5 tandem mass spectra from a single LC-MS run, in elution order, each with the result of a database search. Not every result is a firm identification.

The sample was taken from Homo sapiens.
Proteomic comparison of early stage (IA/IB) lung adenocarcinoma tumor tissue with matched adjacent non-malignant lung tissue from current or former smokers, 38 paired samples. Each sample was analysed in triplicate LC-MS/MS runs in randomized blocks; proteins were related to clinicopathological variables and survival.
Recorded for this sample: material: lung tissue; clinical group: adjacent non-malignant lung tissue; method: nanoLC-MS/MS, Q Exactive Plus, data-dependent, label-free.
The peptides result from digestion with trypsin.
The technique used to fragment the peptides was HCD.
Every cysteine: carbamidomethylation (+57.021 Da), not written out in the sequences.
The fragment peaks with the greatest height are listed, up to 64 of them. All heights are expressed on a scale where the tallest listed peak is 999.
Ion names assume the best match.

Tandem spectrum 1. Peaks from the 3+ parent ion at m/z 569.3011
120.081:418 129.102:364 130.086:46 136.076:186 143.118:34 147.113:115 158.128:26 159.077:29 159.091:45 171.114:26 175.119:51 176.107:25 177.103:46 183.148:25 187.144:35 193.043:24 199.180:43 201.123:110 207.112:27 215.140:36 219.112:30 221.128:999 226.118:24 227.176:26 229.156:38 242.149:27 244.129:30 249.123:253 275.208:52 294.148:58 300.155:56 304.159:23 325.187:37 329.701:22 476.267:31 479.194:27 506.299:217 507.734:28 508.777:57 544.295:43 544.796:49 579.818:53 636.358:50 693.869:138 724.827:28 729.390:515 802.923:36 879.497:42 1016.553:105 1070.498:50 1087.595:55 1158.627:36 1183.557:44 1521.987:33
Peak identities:
120.081 immonium F
129.102 y1-18
130.086 y1-17
147.113 y1
219.112 internal-FA
221.128 a2
249.123 b2
275.208 y2
300.155 internal-ADL
508.777 y8^2
544.295 y9^2
544.796 y9^2 iso1
579.818 y10^2
636.358 y11^2
693.869 y12^2
729.390 y13^2
802.923 y14^2
879.497 y7
1016.553 y8
1070.498 b10
1087.595 y9
1158.627 y10
Top candidate: TFADLAAHN(deam)QTFLKK
Confidence: tentative
Competing matches: TFADLAAHNQ(deam)TFLKK, doubtful
Taxon: Homo sapiens

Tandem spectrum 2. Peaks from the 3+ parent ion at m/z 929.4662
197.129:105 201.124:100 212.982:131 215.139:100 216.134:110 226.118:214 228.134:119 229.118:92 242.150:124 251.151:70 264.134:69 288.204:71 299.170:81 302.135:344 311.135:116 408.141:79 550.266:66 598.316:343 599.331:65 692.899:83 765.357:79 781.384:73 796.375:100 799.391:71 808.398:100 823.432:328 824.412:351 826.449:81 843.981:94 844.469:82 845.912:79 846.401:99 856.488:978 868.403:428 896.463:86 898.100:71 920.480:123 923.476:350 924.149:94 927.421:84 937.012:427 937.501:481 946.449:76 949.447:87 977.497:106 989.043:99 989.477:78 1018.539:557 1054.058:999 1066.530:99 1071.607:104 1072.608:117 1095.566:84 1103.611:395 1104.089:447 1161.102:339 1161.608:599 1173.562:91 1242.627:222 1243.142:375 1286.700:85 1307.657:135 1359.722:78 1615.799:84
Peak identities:
288.204 y2
302.135 b3
408.141 internal-EYD
843.981 y14^2
923.476 prec-17^3
937.012 y16^2
1018.539 y17^2
1054.058 y18^2
1103.611 y19^2
1161.102 y20^2
1161.608 y20^2 iso1
1242.627 y21^2
Top candidate: TAEYDVAYGESHLFRVPSYQALLR isolated at M+1
Confidence: fairly confident
Matched intensity: 36%
Taxon: Homo sapiens

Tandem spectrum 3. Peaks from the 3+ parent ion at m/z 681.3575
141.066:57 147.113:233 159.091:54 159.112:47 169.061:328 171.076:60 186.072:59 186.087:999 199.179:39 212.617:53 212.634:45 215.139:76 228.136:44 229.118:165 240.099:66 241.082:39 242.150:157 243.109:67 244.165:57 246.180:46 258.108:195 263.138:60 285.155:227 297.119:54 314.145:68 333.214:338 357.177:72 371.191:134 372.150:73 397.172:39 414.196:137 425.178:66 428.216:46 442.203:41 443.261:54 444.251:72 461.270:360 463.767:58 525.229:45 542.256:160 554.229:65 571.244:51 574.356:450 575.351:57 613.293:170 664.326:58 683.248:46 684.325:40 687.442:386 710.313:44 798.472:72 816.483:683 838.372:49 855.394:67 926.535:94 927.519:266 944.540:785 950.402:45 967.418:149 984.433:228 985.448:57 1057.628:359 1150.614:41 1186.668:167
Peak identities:
147.113 y1
169.061 b2-17
186.087 b2
228.136 internal-QV
229.118 internal-VE
240.099 internal-EQ-18
242.150 internal-LQ
243.109 internal-NQ
246.180 y2
258.108 internal-EQ
285.155 b3
314.145 internal-QAN
333.214 y3
357.177 internal-QVE
371.191 internal-QEL
372.150 internal-NQE
397.172 b4-17
414.196 b4
428.216 internal-VEQA
442.203 internal-QANQ
443.261 y4-18
444.251 y4-17
461.270 y4
463.767 y8-18^2
525.229 b5-17
542.256 b5
574.356 y5
613.293 b6
687.442 y6
710.313 b7-17
798.472 y7-18
816.483 y7
838.372 b8-17
855.394 b8
926.535 y8-18
927.519 y8-17
944.540 y8
967.418 b9-17
984.433 b9
1057.628 y9
1186.668 y10
Top candidate: GQVEQANQELQELIQSVK isolated at M+1
Confidence: fairly confident
Matched intensity: 87%
Taxon: Homo sapiens

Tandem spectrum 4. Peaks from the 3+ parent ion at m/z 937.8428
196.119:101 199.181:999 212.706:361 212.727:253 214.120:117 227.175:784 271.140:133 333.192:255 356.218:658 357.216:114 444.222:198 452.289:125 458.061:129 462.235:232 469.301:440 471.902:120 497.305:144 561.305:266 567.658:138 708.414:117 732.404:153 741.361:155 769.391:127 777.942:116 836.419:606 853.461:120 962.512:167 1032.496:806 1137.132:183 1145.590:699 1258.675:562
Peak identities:
199.181 a2
214.120 internal-NV
227.175 b2
333.192 y2
356.218 b3
444.222 y3-18
462.235 y3
469.301 b4
561.305 y4
1032.496 y8
1145.590 y9
1258.675 y10
Top candidate: IIELLNVTELTQNALINDELVEWK isolated at M+1
Confidence: leaning

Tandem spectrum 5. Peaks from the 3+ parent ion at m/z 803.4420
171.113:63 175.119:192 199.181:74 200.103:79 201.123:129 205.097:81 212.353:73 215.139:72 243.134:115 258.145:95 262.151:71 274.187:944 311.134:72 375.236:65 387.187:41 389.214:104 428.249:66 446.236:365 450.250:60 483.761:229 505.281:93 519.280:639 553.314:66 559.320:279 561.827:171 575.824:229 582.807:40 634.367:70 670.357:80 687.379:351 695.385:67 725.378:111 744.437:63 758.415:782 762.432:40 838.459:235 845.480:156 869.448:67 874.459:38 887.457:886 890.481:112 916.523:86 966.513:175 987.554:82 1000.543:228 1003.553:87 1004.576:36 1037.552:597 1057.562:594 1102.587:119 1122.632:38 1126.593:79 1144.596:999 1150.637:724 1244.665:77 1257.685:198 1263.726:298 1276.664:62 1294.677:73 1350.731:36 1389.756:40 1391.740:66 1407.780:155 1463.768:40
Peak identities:
171.113 internal-GI
175.119 y1
200.103 internal-AQ
201.123 internal-IS
205.097 b2
215.139 internal-IE-28
243.134 internal-IE
258.145 internal-ISG
274.187 y2
387.187 internal-SGIE
389.214 y3
446.236 y4
483.761 b9^2
519.280 b10^2
559.320 y5
575.824 b11^2
670.357 y6-17
687.379 y6
695.385 b14-18^2
725.378 b7
758.415 y7
838.459 b8
869.448 y8-18
887.457 y8
966.513 b9
1000.543 y9
1037.552 b10
1057.562 y10
1126.593 y11-18
1144.596 y11
1150.637 b11
1257.685 y12
1263.726 b12
1389.756 b14-18
1407.780 b14
Top candidate: FGAQLAHIQALISGIEAQLGDVR isolated at M+1
Confidence: fairly confident
Matched intensity: 83%
Taxon: Homo sapiens